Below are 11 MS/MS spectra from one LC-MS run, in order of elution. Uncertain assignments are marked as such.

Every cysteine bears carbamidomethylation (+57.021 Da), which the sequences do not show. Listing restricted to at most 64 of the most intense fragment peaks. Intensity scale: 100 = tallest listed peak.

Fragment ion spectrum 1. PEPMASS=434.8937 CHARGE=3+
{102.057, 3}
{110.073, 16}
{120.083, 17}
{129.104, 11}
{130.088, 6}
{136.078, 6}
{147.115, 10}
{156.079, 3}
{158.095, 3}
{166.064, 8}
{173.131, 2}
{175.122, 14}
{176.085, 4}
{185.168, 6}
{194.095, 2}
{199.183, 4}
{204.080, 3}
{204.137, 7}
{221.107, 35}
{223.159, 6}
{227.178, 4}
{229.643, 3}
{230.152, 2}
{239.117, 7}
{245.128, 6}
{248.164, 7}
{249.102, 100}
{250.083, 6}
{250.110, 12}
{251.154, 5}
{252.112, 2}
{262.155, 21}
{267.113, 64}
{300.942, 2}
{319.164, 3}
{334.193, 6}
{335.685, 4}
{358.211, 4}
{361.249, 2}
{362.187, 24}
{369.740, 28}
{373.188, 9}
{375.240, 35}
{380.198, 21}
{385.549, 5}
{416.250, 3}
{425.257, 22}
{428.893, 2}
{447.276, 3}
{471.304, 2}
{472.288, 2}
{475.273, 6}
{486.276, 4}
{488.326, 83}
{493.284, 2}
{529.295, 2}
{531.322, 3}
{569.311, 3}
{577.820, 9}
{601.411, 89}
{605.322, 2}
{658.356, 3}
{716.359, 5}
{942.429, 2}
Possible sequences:
  TRDLT(-18.01)EDELTK (25%)
  TRDLTE(-18.01)DELTK (15%)
Assignments for the first candidate: 102.06 [immonium E]; 129.10 [y1-H2O+]; 130.09 [y1-NH3+]; 147.12 [y1+]; 230.15 [y2-H2O+]; 248.16 [y2+]; 361.25 [y3+]; 373.19 [b3+]; 428.89 [p-H2O+++]; 472.29 [y4-H2O+]; 486.28 [b4+]; 569.31 [b5+]; 605.32 [y5+]; 716.36 [y6-H2O+]; 942.43 [b8+]

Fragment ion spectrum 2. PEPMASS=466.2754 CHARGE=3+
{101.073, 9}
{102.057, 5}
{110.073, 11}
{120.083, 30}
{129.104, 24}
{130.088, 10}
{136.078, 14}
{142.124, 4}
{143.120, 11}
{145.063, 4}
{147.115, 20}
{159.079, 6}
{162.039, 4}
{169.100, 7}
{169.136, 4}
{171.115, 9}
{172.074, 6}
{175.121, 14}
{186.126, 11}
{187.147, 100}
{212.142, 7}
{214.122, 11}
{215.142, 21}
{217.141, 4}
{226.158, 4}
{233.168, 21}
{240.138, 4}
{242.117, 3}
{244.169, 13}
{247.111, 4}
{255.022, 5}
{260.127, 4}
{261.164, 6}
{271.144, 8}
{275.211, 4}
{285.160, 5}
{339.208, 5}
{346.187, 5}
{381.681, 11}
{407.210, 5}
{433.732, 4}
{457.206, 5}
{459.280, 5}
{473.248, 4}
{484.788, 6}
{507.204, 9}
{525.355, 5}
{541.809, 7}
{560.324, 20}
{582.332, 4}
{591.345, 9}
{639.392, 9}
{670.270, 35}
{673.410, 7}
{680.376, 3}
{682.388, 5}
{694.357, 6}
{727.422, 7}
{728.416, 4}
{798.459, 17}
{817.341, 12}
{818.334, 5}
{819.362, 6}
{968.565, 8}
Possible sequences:
  TIVNGLASDHLKK via the M+1 peak (99%)
Elemental formula: C61H106N18O19
Theoretical neutral mass: 1394.7882 Da
Matched intensity: 40%
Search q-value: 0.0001
Organism: Brochothrix thermosphacta
Assignments: 110.07 [immonium H]; 129.10 [y1-H2O+]; 130.09 [y1-NH3+]; 147.12 [y1+]; 187.15 [a2+]; 215.14 [b2+]; 271.14 [int VNG]; 275.21 [y2+]; 285.16 [int NGL]; 484.79 [y9++]; 525.36 [y4+]; 541.81 [y10++]; 591.35 [y11++]; 727.42 [y6+]; 798.46 [y7+]; 968.57 [y9+]

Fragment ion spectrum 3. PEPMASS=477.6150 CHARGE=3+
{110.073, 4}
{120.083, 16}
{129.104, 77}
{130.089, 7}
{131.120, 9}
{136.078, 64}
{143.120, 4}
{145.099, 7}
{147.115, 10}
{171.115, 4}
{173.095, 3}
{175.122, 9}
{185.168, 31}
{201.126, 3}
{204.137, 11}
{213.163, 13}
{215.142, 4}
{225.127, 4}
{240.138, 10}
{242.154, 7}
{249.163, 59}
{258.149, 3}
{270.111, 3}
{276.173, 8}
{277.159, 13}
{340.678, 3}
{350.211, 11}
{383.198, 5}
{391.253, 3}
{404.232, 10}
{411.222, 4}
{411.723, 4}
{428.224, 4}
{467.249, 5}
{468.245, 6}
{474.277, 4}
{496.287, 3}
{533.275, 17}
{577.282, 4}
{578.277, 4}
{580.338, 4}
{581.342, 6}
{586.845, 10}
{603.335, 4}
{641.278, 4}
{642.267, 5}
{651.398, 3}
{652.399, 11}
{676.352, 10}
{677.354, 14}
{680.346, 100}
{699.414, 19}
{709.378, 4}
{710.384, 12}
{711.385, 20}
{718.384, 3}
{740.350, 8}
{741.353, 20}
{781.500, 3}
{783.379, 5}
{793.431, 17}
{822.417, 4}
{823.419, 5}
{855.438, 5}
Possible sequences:
  KEPTFKPGDLIGK via the M+1 peak (60%)
Assignments: 120.08 [immonium F]; 129.10 [y1-H2O+]; 130.09 [y1-NH3+]; 147.12 [y1+]; 204.14 [y2+]; 240.14 [b2-H2O+]; 258.15 [b2+]; 350.21 [y7++]; 586.85 [y11++]; 699.41 [y7+]

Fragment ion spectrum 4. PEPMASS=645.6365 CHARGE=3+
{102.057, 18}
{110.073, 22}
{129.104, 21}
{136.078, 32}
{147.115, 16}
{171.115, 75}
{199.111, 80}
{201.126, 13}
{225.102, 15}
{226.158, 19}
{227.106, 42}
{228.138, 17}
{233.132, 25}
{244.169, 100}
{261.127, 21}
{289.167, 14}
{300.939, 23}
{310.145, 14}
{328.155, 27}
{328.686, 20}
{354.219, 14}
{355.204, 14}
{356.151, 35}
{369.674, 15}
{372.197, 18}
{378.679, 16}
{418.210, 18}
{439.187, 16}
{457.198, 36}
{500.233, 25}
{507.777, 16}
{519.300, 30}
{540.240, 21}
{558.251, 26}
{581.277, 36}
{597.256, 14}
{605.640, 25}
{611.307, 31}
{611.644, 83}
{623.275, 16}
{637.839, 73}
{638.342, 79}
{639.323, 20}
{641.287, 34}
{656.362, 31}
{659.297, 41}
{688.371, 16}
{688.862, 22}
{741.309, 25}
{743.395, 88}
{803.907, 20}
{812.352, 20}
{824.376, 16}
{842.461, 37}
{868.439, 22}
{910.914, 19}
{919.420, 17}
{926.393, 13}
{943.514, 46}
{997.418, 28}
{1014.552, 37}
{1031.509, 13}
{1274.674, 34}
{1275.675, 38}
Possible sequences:
  INDICHAIANACYENR via the M+1 peak (90%)
Elemental formula: C79H124N26O27S2
Theoretical neutral mass: 1932.8571 Da
Matched intensity: 13%
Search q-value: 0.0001
Assignments: 102.06 [immonium E]; 110.07 [immonium H]; 136.08 [immonium Y]; 228.14 [b2+]; 289.17 [y2+]; 418.21 [y3+]; 581.28 [y4+]; 741.31 [y5+]; 812.35 [y6+]; 824.38 [b7+]; 910.91 [y15++]; 926.39 [y7+]

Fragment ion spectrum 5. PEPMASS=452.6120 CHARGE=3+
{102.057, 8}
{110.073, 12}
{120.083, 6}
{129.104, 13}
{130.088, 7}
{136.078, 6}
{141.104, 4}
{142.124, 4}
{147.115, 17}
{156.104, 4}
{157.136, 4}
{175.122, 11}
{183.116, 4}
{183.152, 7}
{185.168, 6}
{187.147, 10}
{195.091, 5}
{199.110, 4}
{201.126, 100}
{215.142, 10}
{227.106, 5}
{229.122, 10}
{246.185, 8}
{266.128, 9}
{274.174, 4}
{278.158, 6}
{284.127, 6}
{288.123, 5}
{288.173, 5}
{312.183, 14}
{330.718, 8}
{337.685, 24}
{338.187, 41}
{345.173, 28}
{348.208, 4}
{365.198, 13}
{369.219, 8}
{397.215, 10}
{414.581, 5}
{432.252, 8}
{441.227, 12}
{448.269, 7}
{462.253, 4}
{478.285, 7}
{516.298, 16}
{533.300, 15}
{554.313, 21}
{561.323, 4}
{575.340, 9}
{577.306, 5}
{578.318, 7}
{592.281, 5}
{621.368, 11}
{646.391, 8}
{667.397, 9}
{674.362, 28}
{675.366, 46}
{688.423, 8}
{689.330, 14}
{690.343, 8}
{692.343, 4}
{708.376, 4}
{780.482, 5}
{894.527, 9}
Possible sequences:
  IPLHNLLIEHR via the M+1 peak (99%)
Elemental formula: C62H103N19O15
Theoretical neutral mass: 1353.7881 Da
Matched intensity: 26%
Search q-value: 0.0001
Organism: Brochothrix thermosphacta
Assignments: 102.06 [immonium E]; 110.07 [immonium H]; 175.12 [y1+]; 183.15 [a2+]; 288.17 [b5++]; 312.18 [y2+]; 348.21 [int PLH]; 365.20 [int LHN]; 414.58 [y10+++]; 441.23 [y3+]; 462.25 [int PLHN]; 478.29 [int LHNL]; 516.30 [y8++]; 554.31 [y4+]; 575.34 [b5+]; 621.37 [y10++]; 667.40 [y5+]; 688.42 [b6+]; 780.48 [y6+]; 894.53 [y7+]

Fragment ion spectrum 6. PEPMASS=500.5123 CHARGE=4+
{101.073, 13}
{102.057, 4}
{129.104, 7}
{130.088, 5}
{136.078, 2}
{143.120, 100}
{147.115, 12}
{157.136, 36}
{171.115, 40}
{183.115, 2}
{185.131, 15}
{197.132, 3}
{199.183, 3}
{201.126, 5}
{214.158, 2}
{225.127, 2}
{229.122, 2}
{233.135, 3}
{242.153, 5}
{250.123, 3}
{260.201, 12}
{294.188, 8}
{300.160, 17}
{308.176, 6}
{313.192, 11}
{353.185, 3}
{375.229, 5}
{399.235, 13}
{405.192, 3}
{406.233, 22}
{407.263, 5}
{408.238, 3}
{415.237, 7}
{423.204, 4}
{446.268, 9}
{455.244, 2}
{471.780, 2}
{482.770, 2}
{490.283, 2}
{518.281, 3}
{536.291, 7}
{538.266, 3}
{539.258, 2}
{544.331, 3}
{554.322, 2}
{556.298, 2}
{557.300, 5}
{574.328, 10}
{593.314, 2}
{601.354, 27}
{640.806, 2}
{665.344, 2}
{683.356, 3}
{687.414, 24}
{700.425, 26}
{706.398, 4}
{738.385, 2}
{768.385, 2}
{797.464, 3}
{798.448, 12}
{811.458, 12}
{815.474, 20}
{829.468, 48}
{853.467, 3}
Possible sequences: no confident match

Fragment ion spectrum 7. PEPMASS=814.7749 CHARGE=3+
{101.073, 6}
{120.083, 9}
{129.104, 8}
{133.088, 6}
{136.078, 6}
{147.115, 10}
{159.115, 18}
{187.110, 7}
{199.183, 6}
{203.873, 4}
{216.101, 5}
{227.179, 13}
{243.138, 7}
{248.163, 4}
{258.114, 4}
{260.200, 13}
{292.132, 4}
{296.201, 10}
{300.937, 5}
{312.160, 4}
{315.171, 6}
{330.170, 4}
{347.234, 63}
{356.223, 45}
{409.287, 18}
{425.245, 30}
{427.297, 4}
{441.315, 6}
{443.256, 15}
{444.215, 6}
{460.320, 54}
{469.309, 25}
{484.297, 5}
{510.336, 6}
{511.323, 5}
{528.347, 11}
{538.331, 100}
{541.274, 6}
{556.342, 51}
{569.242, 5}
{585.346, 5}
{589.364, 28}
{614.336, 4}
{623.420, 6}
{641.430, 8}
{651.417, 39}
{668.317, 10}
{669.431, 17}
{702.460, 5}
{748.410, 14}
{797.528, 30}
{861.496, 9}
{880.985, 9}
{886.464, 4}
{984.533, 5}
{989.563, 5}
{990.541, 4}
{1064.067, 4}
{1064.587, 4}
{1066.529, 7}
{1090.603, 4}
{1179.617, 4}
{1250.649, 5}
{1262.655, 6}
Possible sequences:
  SVQELLGHSDIATTQIYTHVTK via the M+1 peak (99%)
Elemental formula: C107H173N29O36
Theoretical neutral mass: 2440.2598 Da
Matched intensity: 29%
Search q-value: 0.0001
Assignments: 101.07 [immonium Q]; 129.10 [y1-H2O+]; 136.08 [immonium Y]; 147.12 [y1+]; 159.12 [a2+]; 187.11 [b2+]; 248.16 [y2+]; 315.17 [b3+]; 347.23 [y3+]; 356.22 [int ELL]; 444.22 [b4+]; 484.30 [y4+]; 585.35 [y5+]; 748.41 [y6+]; 861.50 [y7+]; 886.46 [y16++]; 989.56 [y8+]; 990.54 [y18-H2O++]; 1064.07 [y19++]; 1066.53 [b10+]; 1090.60 [y9+]; 1179.62 [b11+]; 1250.65 [b12+]

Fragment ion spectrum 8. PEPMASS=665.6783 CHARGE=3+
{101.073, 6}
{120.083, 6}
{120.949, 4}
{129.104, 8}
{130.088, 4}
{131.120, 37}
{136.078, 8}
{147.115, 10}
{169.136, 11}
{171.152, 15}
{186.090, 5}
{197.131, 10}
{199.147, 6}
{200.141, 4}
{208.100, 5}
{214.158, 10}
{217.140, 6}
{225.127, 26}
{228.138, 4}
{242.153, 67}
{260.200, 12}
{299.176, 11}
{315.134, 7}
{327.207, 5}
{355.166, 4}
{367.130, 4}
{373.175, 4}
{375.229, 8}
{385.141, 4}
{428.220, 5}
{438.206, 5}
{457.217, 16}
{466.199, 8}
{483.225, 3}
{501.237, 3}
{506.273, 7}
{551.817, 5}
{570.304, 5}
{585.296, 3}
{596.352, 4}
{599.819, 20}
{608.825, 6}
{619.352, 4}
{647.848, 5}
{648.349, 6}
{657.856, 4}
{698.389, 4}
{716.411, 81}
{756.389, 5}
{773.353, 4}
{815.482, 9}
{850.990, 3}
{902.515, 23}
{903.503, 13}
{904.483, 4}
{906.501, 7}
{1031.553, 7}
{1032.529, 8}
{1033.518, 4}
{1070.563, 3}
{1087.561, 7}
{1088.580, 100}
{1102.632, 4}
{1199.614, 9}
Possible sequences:
  VVQVGDYSLEFCGGVHVK via the M+2 peak (65%)
Assignments: 101.07 [immonium Q]; 120.08 [immonium F]; 129.10 [y1-H2O+]; 130.09 [y1-NH3+]; 136.08 [immonium Y]; 147.12 [y1+]; 171.15 [a2+]; 199.15 [b2+]; 327.21 [b3+]; 596.35 [y6+]; 756.39 [y7+]

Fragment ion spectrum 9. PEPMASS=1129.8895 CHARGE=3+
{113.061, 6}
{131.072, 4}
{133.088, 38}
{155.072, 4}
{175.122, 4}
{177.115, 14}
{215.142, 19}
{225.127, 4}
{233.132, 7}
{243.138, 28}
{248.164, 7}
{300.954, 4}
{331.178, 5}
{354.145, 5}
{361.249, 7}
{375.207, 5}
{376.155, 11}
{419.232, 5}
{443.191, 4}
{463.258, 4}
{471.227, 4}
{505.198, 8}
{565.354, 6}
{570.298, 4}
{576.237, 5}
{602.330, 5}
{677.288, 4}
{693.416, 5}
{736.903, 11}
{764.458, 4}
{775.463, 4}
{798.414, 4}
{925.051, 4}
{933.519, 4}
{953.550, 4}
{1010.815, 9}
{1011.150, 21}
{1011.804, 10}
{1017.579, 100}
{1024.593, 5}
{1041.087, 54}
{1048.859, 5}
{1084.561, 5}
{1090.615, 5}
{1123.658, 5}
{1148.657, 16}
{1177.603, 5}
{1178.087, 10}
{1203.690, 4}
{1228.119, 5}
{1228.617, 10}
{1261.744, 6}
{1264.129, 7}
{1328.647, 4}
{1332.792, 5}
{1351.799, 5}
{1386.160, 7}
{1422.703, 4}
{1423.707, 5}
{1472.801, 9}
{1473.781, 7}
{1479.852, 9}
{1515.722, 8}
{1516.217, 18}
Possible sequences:
  ELLPYDEATGEFSFEAN(+0.98)PGDLSLDKLEVMR via the M+1 peak (90%)
Elemental formula: C150H228N34O53S
Theoretical neutral mass: 3385.5912 Da
Matched intensity: 24%
Organism: Brochothrix thermosphacta
Assignments: 175.12 [y1+]; 215.14 [a2+]; 225.13 [b2-H2O+]; 243.14 [b2+]; 736.90 [y13++]; 775.46 [y6+]; 1011.15 [y27+++]; 1090.62 [y9+]; 1178.09 [y21++]; 1203.69 [y10+]; 1264.13 [y23++]; 1328.65 [y24++]; 1386.16 [y25++]; 1472.80 [y13+]; 1516.22 [y27++]

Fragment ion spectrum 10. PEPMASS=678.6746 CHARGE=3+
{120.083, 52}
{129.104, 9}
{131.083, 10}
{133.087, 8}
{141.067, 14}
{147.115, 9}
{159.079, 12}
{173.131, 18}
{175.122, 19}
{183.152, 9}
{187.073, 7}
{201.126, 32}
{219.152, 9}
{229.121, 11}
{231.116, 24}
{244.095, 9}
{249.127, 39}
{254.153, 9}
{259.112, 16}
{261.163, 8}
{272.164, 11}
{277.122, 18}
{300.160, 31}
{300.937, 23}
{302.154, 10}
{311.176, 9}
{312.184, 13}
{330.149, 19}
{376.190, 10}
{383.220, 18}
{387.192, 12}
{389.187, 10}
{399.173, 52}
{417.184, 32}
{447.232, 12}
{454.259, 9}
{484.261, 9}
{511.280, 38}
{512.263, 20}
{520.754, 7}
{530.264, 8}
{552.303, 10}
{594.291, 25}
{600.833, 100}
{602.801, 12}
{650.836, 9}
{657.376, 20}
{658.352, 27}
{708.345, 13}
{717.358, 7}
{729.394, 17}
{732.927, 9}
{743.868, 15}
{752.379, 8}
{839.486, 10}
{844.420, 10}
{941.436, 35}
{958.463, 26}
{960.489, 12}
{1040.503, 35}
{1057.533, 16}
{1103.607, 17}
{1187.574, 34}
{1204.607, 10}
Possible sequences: unassigned

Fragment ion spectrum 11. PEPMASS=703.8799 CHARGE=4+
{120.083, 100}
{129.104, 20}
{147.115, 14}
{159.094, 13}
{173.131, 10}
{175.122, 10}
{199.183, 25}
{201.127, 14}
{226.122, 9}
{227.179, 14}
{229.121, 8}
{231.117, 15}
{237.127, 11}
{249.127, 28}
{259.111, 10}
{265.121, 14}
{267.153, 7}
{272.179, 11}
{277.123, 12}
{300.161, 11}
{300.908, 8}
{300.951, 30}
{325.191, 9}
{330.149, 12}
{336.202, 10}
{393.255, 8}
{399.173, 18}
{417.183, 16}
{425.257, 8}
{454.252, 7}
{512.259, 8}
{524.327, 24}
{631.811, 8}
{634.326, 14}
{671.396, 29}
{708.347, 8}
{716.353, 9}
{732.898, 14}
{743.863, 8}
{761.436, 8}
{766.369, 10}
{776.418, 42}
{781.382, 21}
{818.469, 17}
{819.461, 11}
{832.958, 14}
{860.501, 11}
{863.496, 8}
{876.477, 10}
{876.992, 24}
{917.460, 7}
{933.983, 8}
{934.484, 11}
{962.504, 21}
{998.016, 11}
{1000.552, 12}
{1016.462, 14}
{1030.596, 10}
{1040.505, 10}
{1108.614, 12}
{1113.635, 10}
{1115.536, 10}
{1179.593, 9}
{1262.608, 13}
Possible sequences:
  KAPQVFFAGN(+0.98)SISSTYLHDLIEFVK (98%)
Elemental formula: C132H198N30O38
Theoretical neutral mass: 2811.4483 Da
Matched intensity: 43%
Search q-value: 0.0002
Organism: Brochothrix thermosphacta
Assignments: 120.08 [immonium F]; 129.10 [y1-H2O+]; 147.12 [y1+]; 325.19 [int PQV]; 336.20 [b6++]; 393.26 [y3+]; 425.26 [b4+]; 524.33 [b5+]; 671.40 [b6+]; 732.90 [y12++]; 776.42 [y13++]; 818.47 [b7+]; 832.96 [y14++]; 863.50 [y7+]; 876.48 [y15++]; 933.98 [y16++]; 934.48 [y16++ M+1]; 962.50 [y17++]; 998.02 [y18++]; 1000.55 [y8+]; 1113.64 [y9+]

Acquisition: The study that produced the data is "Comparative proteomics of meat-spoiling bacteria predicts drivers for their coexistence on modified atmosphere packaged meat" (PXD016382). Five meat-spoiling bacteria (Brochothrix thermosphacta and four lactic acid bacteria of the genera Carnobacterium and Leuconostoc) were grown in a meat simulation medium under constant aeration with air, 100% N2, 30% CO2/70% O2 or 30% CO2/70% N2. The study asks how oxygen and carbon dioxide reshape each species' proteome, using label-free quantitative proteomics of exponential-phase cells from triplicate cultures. Protease: trypsin. MS/MS on Q Exactive HF-X, fragmentation by HCD.